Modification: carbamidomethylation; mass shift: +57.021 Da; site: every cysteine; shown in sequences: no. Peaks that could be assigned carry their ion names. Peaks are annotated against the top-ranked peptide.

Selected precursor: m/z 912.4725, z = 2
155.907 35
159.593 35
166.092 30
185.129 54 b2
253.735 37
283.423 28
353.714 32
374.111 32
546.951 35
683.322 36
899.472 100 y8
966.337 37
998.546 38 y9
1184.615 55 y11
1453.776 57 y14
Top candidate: IAADPATADVPVVQEAEK
Match probability: 0.90
Theoretical neutral mass: 1822.9313 Da
Error: -0.4 ppm
Intensity explained: 48%
Backbone bonds with an ion: 5 of 17
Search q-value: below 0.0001
Protein match: Gamma-DL-glutamyl hydrolase (pgdS, P96740)
Order taken from the database: I1-A2, A3-D4, P5-T7, A8-D9, P11-K18

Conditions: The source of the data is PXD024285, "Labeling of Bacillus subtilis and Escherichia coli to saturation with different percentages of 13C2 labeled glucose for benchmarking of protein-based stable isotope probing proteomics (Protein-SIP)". Organisms in this study: Escherichia coli and Bacillus subtilis subsp. subtilis 6051-HGW. Experimental condition: strain: ATCC 6051; material: cells; medium: Bacillus minimal medium with glucose; treatment: glucose-2-13C labeling; dose: 0% 13C2 glucose (natural abundance). Protease for the digest: trypsin. MS instrument: Q Exactive Plus | fragmentation: HCD.